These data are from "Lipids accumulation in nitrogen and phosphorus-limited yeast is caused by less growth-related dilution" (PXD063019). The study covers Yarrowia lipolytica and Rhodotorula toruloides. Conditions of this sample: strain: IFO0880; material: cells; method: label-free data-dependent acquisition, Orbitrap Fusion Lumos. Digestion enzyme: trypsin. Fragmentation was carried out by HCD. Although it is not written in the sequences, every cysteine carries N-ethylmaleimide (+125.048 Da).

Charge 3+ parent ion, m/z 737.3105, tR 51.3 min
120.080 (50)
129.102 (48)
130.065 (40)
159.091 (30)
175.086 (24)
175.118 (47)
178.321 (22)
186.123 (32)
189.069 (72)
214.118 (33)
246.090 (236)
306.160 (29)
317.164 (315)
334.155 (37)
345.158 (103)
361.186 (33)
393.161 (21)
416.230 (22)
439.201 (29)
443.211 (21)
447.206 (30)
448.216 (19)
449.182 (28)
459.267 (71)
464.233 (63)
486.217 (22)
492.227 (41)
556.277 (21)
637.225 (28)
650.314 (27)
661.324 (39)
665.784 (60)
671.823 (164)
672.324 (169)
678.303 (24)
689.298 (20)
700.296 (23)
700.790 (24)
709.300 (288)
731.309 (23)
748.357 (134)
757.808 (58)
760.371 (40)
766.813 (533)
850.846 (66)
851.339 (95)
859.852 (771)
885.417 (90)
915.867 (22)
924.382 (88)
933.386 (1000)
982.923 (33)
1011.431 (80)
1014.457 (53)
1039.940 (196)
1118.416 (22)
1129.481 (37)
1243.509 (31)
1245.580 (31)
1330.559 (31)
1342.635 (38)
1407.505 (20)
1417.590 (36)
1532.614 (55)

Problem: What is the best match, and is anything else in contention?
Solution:
1. MGGVFWDSSNDEHSSDNAVR	firm

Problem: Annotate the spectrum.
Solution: 175.118 = y1, 459.267 = y4, 661.324 = y6, 748.357 = y7, 885.417 = y8, 443.211 = y8^2, 1014.457 = y9, 1129.481 = y10, 1330.559 = y12, 665.784 = y12^2, 1417.590 = y13, 709.300 = y13^2, 1532.614 = y14, 766.813 = y14^2, 859.852 = y15^2, 933.386 = y16^2, 982.923 = y17^2, 1011.431 = y18^2, 1039.940 = y19^2, 189.069 = b2, 246.090 = b3, 345.158 = b4, 492.227 = b5, 678.303 = b6, 556.277 = y5-H2O, 700.296 = y13-H2O^2, 700.790 = y13-NH3^2, 757.808 = y14-H2O^2, 850.846 = y15-H2O^2, 851.339 = y15-NH3^2, 924.382 = y16-H2O^2, 317.164 = a4, 464.233 = a5, 650.314 = a6, 731.309 = p-H2O^3, 214.118 = internal GGV, 306.160 = internal FW-CO, 334.155 = internal FW, 361.186 = internal GGVF, 449.182 = internal FWD, 120.080 = immonium F, 159.091 = immonium W